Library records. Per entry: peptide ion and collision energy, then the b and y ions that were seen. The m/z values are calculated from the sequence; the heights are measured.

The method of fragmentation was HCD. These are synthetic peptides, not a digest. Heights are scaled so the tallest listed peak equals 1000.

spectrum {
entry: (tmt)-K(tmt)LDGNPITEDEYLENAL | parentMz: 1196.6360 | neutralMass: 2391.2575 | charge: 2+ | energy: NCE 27
Product m/z I(rel)      ion
203.139     20          y2
317.182     40          y3
446.225     50          y4
559.309     60          y5
587.428     80          b1
649.398     70          b8++
700.512     50          b2
713.919     120         b9++
722.372     40          y6
771.432     480         b10++
815.539     600         b3
835.954     730         b11++
851.415     20          y7
872.561     30          b4
917.485     1000        b12++
974.027     850         b13++
986.604     300         b5
1038.549    970         b14++
1083.656    20          b6
1095.570    770         b15++
1131.089    990         b16++
1297.788    60          b8
1406.669    30          y12
1426.831    60          b9
1541.858    70          b10
1577.733    30          y14
1670.900    30          b11
1833.964    20          b12
1947.047    10          b13
}

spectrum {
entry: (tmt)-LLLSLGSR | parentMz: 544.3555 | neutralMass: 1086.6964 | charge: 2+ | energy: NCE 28
Product m/z I(rel)      ion
175.119     770         y1
319.172     130         y3
343.254     1000        b1
432.257     60          y4
456.338     460         b2
519.289     320         y5
569.422     500         b3
632.373     450         y6
656.454     320         b4
745.457     630         y7
826.560     320         b6
913.592     260         b7
}

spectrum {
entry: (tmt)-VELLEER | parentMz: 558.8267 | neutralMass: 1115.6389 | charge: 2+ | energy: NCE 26
Product m/z I(rel)      ion
175.119     370         y1
304.162     1000        y2
329.239     100         b1
433.204     10          y3
458.281     130         b2
546.288     20          y4
571.365     130         b3
659.372     110         y5
684.449     210         b4
788.415     110         y6
813.492     900         b5
942.535     280         b6
}

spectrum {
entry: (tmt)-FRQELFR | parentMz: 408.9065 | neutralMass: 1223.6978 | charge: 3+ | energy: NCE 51
Product m/z I(rel)      ion
175.119     1000        y1
267.173     260         b2++
322.187     330         y2
331.203     40          b3++
377.239     330         b1
395.724     20          b4++
435.271     150         y3
533.340     150         b2
564.314     70          y4
692.373     50          y5
}

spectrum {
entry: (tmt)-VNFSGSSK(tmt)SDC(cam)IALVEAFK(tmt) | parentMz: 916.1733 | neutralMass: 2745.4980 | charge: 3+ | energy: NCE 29
Product m/z I(rel)      ion
329.239     310         b1
376.276     460         y1
443.282     150         b2
523.344     280         y2
590.350     100         b3
594.381     370         y3
633.366     150         b8++
677.382     70          b4
723.424     430         y4
734.403     1000        b5
814.411     300         b11++
821.435     70          b6
822.492     410         y5
870.953     400         b12++
906.472     580         b13++
935.576     260         y6
963.014     630         b14++
1006.613    240         y7
1012.548    400         b15++
1077.069    230         b16++
1079.085    120         y16++
1112.588    130         b17++
1119.698    110         y8
1152.619    110         y17++
1186.122    100         b18++
1209.641    270         y18++
1279.728    280         y9
}

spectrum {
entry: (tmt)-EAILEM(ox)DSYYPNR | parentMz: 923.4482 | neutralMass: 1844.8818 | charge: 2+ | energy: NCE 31
Product m/z I(rel)      ion
175.119     240         y1
289.162     10          y2
359.213     420         b1
386.215     250         y3
430.250     490         b2
543.334     590         b3
549.278     90          y4
656.418     350         b4
712.341     80          y5
785.461     330         b5
799.373     1000        y6
914.400     210         y7
932.496     20          b6
1047.523    150         b7
1061.436    40          y8
1134.555    50          b8
1190.478    40          y9
1297.618    60          b9
1303.562    70          y10
1416.646    40          y11
1460.682    70          b10
1487.683    50          y12
1671.777    20          b12
}

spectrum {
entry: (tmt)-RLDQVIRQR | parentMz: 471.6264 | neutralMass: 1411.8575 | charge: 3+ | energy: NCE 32
Product m/z I(rel)      ion
175.119     440         y1
286.685     30          y4++
303.178     60          y2
307.695     1000        b3++
371.724     110         b4++
386.271     70          b1
400.248     670         y6++
421.258     70          b5++
477.800     50          b6++
514.304     80          y8++
555.851     130         b7++
572.363     60          y4
614.382     450         b3
619.880     290         b8++
671.431     40          y5
742.441     40          b4
799.490     250         y6
}

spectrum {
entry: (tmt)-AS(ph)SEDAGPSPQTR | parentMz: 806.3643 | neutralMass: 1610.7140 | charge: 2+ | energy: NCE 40
Product m/z I(rel)      ion
175.119     360         y1
276.167     90          y2
301.207     340         b1
404.225     10          y3
468.206     40          b2
501.278     220         y4
588.310     20          y5
684.280     30          b4
685.363     130         y6
742.384     240         y7
799.307     80          b5
813.421     1000        y8
870.344     30          b6
927.366     50          b7
928.448     120         y9
1057.491    40          y10
1144.523    140         y11
}

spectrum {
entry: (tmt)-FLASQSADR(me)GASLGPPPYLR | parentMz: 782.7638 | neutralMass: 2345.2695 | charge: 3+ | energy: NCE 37
Product m/z I(rel)      ion
175.119     400         y1
288.203     50          y2
323.190     20          y5++
371.716     60          y6++
377.239     260         b1
490.323     140         b2
548.319     70          y4
561.360     170         b3
610.335     70          b9++
638.846     20          b10++
645.372     80          y5
648.392     90          b4
649.372     580         y12++
674.365     70          b11++
706.886     20          y13++
717.881     200         b12++
742.425     230         y6
774.423     100         b13++
776.450     70          b5
785.920     40          y15++
799.446     320         y7
802.933     1000        b14++
851.460     110         b15++
863.482     60          b6
893.466     110         y17++
899.986     80          b16++
912.530     80          y8
928.984     210         y18++
934.520     50          b7
985.526     230         y19++
999.562     110         y9
1030.044    110         b18++
1049.547    190         b8
1070.599    60          y10
1086.586    130         b19++
1127.621    170         y11
}

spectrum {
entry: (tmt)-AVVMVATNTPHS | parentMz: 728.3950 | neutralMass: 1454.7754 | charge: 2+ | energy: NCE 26
Product m/z I(rel)      ion
243.109     160         y2
301.207     60          b1
340.162     910         y3
400.276     110         b2
441.209     70          y4
499.344     150         b3
555.252     50          y5
630.385     190         b4
656.300     80          y6
675.874     630         b11++
727.337     90          y7
729.453     420         b5
800.490     380         b6
826.405     50          y8
901.538     240         b7
957.446     60          y9
1015.581    310         b8
1056.514    70          y10
1116.628    1000        b9
1155.583    50          y11
}

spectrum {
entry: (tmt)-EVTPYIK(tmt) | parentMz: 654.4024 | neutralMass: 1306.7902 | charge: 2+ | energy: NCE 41
Product m/z I(rel)      ion
359.213     1000        b1
376.276     660         y1
458.281     620         b2
489.360     340         y2
559.329     590         b3
652.423     130         y3
656.382     30          b4
749.476     810         y4
819.445     210         b5
850.524     190         y5
932.529     80          b6
949.592     100         y6
}

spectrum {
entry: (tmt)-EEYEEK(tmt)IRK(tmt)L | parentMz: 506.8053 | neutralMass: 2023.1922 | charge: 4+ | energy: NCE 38
Product m/z I(rel)      ion
132.102     143         y1
323.234     143         y3++
359.213     143         b1
372.606     428         y5+++
415.620     1000        y6+++
488.255     857         b2
489.360     571         y2
512.989     571         y8+++
556.003     143         y9+++
633.835     428         b6++
651.319     428         b3
690.377     143         b7++
780.361     286         b4
909.404     286         b5
}

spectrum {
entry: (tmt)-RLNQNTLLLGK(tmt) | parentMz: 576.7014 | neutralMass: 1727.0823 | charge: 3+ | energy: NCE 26
Product m/z I(rel)      ion
273.694     51          y3++
330.236     26          y4++
376.276     51          y1
428.254     51          b5++
433.297     641         y2
478.777     282         b6++
535.319     692         b7++
546.381     590         y3
591.861     1000        b8++
648.404     513         b9++
659.465     282         y4
676.914     51          b10++
772.549     51          y5
1069.632    51          b7
1182.716    26          b8
}

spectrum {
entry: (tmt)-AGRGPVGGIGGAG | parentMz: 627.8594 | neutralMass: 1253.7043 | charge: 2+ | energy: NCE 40
Product m/z I(rel)      ion
147.076     490         y2
204.098     110         y3
261.119     260         y4
301.207     180         b1
358.229     90          b2
374.203     50          y5
384.240     140         b6++
412.751     120         b7++
441.261     610         b8++
488.246     70          y7
497.803     290         b9++
514.330     150         b3
526.314     510         b10++
554.825     1000        b11++
571.351     70          b4
590.343     300         b12++
684.367     50          y9
741.389     60          y10
767.473     70          b6
824.494     80          b7
881.515     310         b8
897.490     60          y11
954.512     190         y12
994.600     130         b9
1051.621    50          b10
1108.642    60          b11
}